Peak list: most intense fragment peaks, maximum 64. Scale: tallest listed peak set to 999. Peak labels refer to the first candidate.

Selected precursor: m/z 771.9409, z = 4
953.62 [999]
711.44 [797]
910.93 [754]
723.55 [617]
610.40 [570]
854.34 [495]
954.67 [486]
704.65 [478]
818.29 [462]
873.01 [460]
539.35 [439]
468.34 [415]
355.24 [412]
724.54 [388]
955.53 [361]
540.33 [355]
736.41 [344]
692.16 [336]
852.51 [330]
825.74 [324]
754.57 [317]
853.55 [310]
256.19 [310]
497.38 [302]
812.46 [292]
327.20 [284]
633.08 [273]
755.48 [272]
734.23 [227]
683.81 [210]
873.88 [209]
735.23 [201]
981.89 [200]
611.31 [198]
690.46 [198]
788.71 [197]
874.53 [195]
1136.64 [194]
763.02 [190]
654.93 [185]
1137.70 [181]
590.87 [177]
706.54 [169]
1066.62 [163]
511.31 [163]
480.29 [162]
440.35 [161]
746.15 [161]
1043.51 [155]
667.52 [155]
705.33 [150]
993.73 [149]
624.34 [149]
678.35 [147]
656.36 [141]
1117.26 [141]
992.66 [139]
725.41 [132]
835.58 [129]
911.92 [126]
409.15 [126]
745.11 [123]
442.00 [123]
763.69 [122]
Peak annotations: 256.19 b3, 355.24 b4, 440.35 a5, 468.34 b5, 539.35 b6, 590.87 y11²⁺, 610.40 b7, 611.31 b7 isotope, 654.93 y12²⁺, 704.65 y13²⁺, 711.44 y21³⁺, 723.55 b8, 745.11 y22³⁺, 818.29 y15²⁺, 852.51 b9, 854.34 y16²⁺, 910.93 y17²⁺ or y27³⁺, 953.62 b10, 954.67 b10 isotope, 981.89 y29³⁺, 992.66 b11-H2O, 1066.62 y21²⁺, 1117.26 y22²⁺
First choice: AALVLAALETGPASLAN[+0.9840]LVQTTGLARPTAHR (favoured); alternatively AALVLAALETGPASLANLVQ[+0.9840]TTGLARPTAHR (outside chance)
The peaks do not settle the modification site.
Protein match: IclR family transcriptional regulator (H641_02409, U1FDU8)
Neutral mass: 3083.734 Da

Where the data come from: The sample was taken from Cutibacterium granulosum DSM 20700. The digest was prepared with trypsin. The spectra come from Orbitrap Fusion Lumos, and fragmentation was by CID. Expect fragment mass errors of up to 0.5 m/z.